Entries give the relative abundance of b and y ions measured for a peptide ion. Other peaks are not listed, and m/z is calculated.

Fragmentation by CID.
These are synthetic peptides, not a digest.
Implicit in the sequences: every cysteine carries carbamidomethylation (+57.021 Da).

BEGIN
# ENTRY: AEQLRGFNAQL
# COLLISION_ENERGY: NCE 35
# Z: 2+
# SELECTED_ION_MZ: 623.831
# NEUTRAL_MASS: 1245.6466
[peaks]
  [201.087,2%] b2
  [260.160,7%] y2
  [329.146,3%] b3
  [331.198,4%] y3
  [442.230,2%] b4
  [445.241,7%] y4
  [458.735,6%] b8^2
  [494.254,15%] b9^2
  [523.791,7%] y9^2
  [558.283,100%] b10^2
  [588.312,1%] y10^2
  [592.309,5%] y5
  [598.331,18%] b5
  [649.330,6%] y6
  [655.352,2%] b6
  [802.421,17%] b7
  [805.432,4%] y7
  [916.464,15%] b8
  [918.516,3%] y8
  [987.501,22%] b9
  [1046.574,1%] y9
END

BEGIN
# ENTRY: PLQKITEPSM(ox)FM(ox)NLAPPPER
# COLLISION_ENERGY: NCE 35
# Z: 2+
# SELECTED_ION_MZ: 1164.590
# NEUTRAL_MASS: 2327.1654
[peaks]
  [339.203,2%] b3
  [401.214,2%] y3
  [467.298,10%] b4
  [498.267,5%] y4
  [580.382,13%] b5
  [595.320,100%] y5
  [666.357,16%] y6
  [681.429,8%] b6
  [759.858,1%] y13^2
  [775.373,3%] b13^2
  [779.441,3%] y7
  [810.472,60%] b7
  [824.379,1%] y14^2
  [867.434,2%] b15^2
  [874.903,2%] y15^2
  [893.484,6%] y8
  [907.525,2%] b8
  [931.445,2%] y16^2
  [964.486,4%] b17^2
  [994.557,2%] b9
  [995.492,10%] y17^2
  [1013.013,1%] b18^2
  [1040.519,4%] y9
  [1059.522,5%] y18^2
  [1077.534,2%] b19^2
  [1116.064,19%] y19^2
  [1141.592,9%] b10
  [1187.588,4%] y10
  [1288.661,3%] b11
  [1334.623,1%] y11
  [1421.655,3%] y12
  [1435.696,2%] b12
  [1518.708,88%] y13
  [1549.739,2%] b13
  [1647.750,12%] y14
  [1662.823,11%] b14
  [1733.860,62%] b15
  [1748.798,25%] y15
  [1830.913,3%] b16
  [1861.882,5%] y16
END

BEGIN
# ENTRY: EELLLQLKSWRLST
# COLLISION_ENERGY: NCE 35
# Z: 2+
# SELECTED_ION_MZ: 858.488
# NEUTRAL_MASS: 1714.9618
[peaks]
  [259.092,4%] b2
  [372.177,13%] b3
  [439.248,7%] y7^2
  [476.283,14%] y4
  [484.295,2%] b8^2
  [485.261,11%] b4
  [559.819,2%] y9^2
  [598.345,11%] b5
  [616.362,11%] y10^2
  [662.362,24%] y5
  [672.904,13%] y11^2
  [698.901,37%] b11^2
  [726.403,13%] b6
  [729.446,37%] y12^2
  [749.394,100%] y6
  [755.443,11%] b12^2
  [793.967,14%] y13^2
  [798.959,22%] b13^2
  [839.487,16%] b7
  [877.489,58%] y7
  [967.582,3%] b8
  [990.573,51%] y8
  [1054.614,10%] b9
  [1118.632,52%] y9
  [1231.716,34%] y10
  [1240.694,3%] b10
  [1344.800,6%] y11
  [1396.795,1%] b11
  [1457.884,1%] y12
END

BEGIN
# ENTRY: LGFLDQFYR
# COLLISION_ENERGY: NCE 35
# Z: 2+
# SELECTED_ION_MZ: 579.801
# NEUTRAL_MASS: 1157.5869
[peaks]
  [171.113,1%] b2
  [175.119,3%] y1
  [318.181,30%] b3
  [338.182,19%] y2
  [421.214,2%] y6^2
  [431.265,10%] b4
  [485.251,23%] y3
  [494.748,51%] y7^2
  [523.259,5%] y8^2
  [546.292,18%] b5
  [613.309,33%] y4
  [674.351,5%] b6
  [728.336,100%] y5
  [821.419,6%] b7
  [841.420,50%] y6
  [984.483,6%] b8
  [988.489,11%] y7
  [1045.510,16%] y8
END

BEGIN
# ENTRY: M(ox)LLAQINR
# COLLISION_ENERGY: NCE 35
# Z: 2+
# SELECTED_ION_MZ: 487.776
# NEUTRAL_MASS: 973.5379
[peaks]
  [175.119,5%] y1
  [261.127,35%] b2
  [289.162,14%] y2
  [357.716,6%] y6^2
  [374.211,56%] b3
  [402.246,21%] y3
  [445.248,13%] b4
  [530.305,28%] y4
  [573.307,15%] b5
  [601.342,100%] y5
  [686.391,10%] b6
  [714.426,77%] y6
  [800.433,4%] b7
  [827.510,4%] y7
END

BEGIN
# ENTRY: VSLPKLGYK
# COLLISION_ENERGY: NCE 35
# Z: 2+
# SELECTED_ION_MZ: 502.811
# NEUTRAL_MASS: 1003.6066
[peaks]
  [147.113,1%] y1
  [187.108,6%] b2
  [304.692,2%] y5^2
  [310.176,1%] y2
  [353.218,14%] y6^2
  [367.198,3%] y3
  [409.760,50%] y7^2
  [453.276,34%] y8^2
  [480.282,10%] y4
  [608.377,4%] y5
  [638.424,2%] b6
  [705.429,100%] y6
  [818.513,14%] y7
  [858.508,5%] b8
  [905.545,9%] y8
END

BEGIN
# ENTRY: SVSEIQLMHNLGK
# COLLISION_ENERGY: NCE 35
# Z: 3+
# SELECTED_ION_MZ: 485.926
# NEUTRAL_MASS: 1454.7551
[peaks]
  [159.113,38%] y3^2
  [187.108,27%] b2
  [406.726,3%] y7^2
  [470.755,3%] y8^2
  [527.297,17%] y9^2
  [568.320,3%] y5
  [591.819,7%] y10^2
  [626.821,8%] b11^2
  [635.335,100%] y11^2
  [684.869,3%] y12^2
END